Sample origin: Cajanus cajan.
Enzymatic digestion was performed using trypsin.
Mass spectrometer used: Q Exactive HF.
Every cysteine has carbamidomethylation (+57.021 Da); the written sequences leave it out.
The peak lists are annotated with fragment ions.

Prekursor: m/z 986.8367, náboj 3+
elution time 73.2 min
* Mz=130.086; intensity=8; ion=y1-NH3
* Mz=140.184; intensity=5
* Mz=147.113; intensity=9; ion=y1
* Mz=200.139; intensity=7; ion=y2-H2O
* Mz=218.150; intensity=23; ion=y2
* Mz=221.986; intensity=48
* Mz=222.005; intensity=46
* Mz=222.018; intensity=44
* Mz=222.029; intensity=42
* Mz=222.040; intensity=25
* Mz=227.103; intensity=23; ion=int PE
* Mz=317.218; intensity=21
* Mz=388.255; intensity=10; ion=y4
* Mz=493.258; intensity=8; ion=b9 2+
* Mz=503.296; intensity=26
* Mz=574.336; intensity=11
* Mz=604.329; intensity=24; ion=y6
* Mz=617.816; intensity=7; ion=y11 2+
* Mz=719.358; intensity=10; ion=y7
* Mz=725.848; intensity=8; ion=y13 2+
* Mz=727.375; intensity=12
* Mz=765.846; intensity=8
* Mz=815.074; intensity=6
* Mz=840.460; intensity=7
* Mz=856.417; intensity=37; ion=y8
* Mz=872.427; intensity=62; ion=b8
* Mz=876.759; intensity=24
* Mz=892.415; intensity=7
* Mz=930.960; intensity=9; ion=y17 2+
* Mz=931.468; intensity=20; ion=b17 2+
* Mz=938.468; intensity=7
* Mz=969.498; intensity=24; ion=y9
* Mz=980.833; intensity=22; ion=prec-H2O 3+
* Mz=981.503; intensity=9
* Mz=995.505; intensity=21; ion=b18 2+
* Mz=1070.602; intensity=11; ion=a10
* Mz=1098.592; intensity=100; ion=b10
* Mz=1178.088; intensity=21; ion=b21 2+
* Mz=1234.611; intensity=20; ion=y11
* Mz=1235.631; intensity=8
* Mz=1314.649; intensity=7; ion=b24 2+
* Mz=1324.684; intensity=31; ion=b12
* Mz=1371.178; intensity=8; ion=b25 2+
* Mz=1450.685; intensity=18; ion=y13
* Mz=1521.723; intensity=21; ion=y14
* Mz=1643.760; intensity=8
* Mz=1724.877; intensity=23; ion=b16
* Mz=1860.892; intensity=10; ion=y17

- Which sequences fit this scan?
  1. RPPYVGSDILPEIASEHQIHDSEGIAK | 99%

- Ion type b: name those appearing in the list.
  b8, b9, b10, b12, b16, b17, b18, b21, b24 and b25.

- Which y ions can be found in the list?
  y1, y2, y4, y6, y7, y8, y9, y11, y13, y14 and y17.